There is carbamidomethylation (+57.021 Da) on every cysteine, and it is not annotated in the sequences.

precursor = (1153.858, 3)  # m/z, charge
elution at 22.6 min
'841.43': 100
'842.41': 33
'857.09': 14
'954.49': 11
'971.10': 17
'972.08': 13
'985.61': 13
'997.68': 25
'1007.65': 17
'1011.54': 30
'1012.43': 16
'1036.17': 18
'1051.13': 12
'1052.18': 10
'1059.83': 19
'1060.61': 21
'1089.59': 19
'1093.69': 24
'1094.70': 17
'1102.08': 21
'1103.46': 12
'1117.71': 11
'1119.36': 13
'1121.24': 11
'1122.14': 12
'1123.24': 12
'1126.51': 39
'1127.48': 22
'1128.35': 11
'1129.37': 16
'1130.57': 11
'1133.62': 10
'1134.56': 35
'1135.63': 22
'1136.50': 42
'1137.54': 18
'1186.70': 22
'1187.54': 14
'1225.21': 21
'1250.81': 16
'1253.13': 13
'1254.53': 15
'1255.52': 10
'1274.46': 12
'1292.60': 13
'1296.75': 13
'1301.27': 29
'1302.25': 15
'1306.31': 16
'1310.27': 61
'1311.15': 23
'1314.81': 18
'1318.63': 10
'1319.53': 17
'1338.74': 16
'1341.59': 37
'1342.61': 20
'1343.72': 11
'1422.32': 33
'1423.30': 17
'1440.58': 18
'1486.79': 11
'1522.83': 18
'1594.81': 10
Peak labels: 841.43 (y8) | 954.49 (y9 +L) | 1011.54 (y10 +G) | 1126.51 (y11 +N[+0.9840]) | 1254.53 (y12 +Q) | 1341.59 (y13 +S) | 1440.58 (y14 +V) | 985.61 (y19^2) | 1036.17 (y20^2 +T) | 1093.69 (y21^2 +D) | 1186.70 (y22^2 +W) | 1250.81 (y23^2 +Q) | 1314.81 (y24^2 +Q) | 1422.32 (y26^2 +SQ) | 1486.79 (y27^2 +E) | 1274.46 (b11) | 1103.46 (b20^2) | 1225.21 (b22^2 +QN[+0.9840]) | 1310.27 (b24^2 +GL) | 1594.81 (b30^2) | 842.41 (y8 M+1) | 1012.43 (y10 M+1) | 1127.48 (y11 M+1) | 1255.52 (y12 M+1) | 1342.61 (y13 M+1)
Best match: ASEEAESQQQWDTSKGEQVSQN[+0.9840]GLPAEQGSPR (confidence 98%)
PTMs: deamidation on N22
Theoretical neutral mass: 3458.5458 Da
Bonds covered: 16 of 31
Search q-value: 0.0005
Source protein: Spectrin beta chain (SPTBN1, F6UM00)
Protein's organism: Equus caballus
Precursor neutral mass: 3458.552 Da
Residues the ladder does not order: A1-A5, S7-Q8, S14-Q18, P25-S30, P31-R32

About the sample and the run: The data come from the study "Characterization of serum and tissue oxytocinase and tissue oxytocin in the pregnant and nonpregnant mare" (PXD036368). This sample is of Equus caballus origin. The protease used was trypsin. Instrument for these spectra: Orbitrap Fusion. Low-resolution MS/MS; allow 0.5 m/z on fragment masses.